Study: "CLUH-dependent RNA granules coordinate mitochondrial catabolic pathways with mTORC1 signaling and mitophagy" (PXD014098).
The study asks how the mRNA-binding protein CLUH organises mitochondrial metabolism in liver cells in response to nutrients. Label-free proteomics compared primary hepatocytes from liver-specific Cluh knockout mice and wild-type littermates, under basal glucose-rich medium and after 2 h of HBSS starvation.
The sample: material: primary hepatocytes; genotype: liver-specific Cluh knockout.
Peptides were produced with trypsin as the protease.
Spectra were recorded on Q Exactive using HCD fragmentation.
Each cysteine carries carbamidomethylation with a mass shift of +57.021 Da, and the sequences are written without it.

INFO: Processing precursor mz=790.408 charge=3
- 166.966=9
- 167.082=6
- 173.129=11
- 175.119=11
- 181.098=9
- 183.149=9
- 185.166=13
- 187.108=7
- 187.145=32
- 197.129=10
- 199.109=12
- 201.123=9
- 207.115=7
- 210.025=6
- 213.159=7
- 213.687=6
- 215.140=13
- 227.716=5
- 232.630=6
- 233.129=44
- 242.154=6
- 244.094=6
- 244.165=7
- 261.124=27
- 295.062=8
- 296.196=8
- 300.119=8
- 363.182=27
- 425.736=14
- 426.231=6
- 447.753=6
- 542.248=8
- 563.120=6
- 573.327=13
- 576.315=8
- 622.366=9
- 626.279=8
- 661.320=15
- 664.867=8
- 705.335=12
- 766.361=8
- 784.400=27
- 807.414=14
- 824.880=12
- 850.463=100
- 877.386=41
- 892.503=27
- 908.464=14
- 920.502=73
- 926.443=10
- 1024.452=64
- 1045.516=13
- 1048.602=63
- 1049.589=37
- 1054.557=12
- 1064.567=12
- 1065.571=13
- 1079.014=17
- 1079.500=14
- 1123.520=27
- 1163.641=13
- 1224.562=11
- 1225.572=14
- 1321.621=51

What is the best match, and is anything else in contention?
{"LGERGFFIKPTVFGDVQDGMR": "99%"}

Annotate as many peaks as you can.
173.13 internal TV-CO
175.12 y1
181.10 internal PT-H2O
199.11 internal PT
201.12 internal TV
244.09 internal QD
363.18 y3
573.33 b10++
661.32 y12++
664.87 b12-NH3++
705.34 y6
784.40 precursor-H2O+++
807.41 b7
877.39 y8
892.50 a8
920.50 b8
1024.45 y9
1048.60 b9
1123.52 y10
1224.56 y11
1225.57 y11 isotope
1321.62 y12

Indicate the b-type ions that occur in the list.
b7, b8, b9 and b10.

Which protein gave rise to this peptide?
Aldehyde dehydrogenase X, mitochondrial (Aldh1b1, Q9CZS1), residues 393 to 413.

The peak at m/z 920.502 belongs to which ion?
mz=920.502; ion=b8; description=the first 8 residues (LGERGFFI), charge 1+

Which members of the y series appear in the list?
y1, y3, y6, y8, y9, y10, y11 and y12.